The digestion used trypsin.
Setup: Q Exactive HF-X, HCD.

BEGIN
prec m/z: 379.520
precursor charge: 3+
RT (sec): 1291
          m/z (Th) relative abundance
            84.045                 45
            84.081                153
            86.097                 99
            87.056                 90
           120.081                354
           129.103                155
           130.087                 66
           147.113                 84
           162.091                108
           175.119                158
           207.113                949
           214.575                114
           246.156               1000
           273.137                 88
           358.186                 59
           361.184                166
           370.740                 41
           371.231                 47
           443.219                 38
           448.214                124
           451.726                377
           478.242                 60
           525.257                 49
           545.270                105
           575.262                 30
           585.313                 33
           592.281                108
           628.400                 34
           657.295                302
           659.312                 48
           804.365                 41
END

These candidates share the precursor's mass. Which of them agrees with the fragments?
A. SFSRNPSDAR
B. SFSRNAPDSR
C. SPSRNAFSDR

Candidate A: SFSRNPSDAR. Matched fragment ions of the b and y series: 11 for A, 8 for B and 2 for C.

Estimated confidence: very high, 99%
Assignments: 175.119: y1; 246.156: y2; 361.184: y3; 448.214: y4; 545.270: y5; 273.137: y5^2; 659.312: y6; 451.726: y8^2; 525.257: y9^2; 478.242: b4; 592.281: b5; 575.262: b5-NH3; 207.113: a2; 358.186: int(SRN); 87.056: imm. N; 120.081: imm. F